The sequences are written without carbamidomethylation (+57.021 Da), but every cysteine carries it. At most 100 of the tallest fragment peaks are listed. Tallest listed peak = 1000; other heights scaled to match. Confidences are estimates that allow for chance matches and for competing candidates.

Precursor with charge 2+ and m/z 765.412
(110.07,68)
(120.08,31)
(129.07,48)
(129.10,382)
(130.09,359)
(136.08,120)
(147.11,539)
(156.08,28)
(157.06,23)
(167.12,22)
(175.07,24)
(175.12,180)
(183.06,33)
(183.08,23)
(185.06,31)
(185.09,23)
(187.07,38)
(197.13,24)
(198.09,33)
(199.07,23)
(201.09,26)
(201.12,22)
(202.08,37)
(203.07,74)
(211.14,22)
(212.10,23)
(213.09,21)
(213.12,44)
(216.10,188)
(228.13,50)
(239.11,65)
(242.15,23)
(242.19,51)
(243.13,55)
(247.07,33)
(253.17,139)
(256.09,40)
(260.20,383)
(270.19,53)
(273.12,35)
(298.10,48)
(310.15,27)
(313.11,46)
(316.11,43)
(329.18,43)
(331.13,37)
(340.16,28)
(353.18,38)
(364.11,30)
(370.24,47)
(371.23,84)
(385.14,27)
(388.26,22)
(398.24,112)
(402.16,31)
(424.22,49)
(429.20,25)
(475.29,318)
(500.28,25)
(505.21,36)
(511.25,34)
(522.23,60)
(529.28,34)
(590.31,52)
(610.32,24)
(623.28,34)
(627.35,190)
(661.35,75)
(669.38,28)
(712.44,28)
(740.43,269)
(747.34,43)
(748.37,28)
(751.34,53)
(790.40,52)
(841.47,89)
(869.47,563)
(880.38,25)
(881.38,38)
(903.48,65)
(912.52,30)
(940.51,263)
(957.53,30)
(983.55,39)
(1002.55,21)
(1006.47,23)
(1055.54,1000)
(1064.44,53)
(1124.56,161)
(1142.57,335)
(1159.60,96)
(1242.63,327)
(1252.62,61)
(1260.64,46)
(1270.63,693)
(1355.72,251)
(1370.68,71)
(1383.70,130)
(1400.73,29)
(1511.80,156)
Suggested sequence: LREEVLEADSQIK
Estimated probability: 0.99
PTMs: none
Theoretical neutral mass: 1528.8097 Da
Matched intensity: 78%
Bonds covered: 10 of 12
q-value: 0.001
Matched peaks: 129.10 = y1-H2O, 130.09 = y1-NH3, 147.11 = y1, 175.07 = int DS-CO, 183.08 = int EA-H2O, 185.06 = int DS-H2O, 187.07 = int AD, 198.09 = int SQ-H2O, 201.09 = int EA, 203.07 = int DS, 216.10 = int SQ, 242.15 = int QI, 242.19 = y2-H2O, 243.13 = int LE, 253.17 = b2-NH3, 260.20 = y2, 270.19 = b2, 298.10 = int EAD-H2O, 313.11 = int DSQ-H2O, 316.11 = int EAD, 329.18 = int SQI, 331.13 = int DSQ, 370.24 = y3-H2O, 371.23 = y3-NH3, 388.26 = y3, 402.16 = int ADSQ, 429.20 = int LEAD, 475.29 = y4, 511.25 = b4-NH3, 590.31 = y5, 610.32 = b5-NH3, 627.35 = b5, 661.35 = y6, 712.44 = a6, 740.43 = b6, 790.40 = y7, 841.47 = a7, 869.47 = b7, 903.48 = y8, 912.52 = a8, 940.51 = b8, 1002.55 = y9, 1055.54 = b9, 1124.56 = b10-H2O, 1142.57 = b10, 1242.63 = y11-H2O, 1252.62 = b11-H2O, 1260.64 = y11, 1270.63 = b11, 1355.72 = a12, 1383.70 = b12

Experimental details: Organisms in this study: Spodoptera frugiperda and Trichoplusia ni. Sample details: strain: Sf21; material: cells; extract: tryptic peptides, high pH reversed-phase prefractionated; method: MaxQuant Andromeda peak list, HCD FTMS. The digestion used trypsin. The peak lists were processed by MaxQuant, which moves fragments of known charge to their 1+ m/z.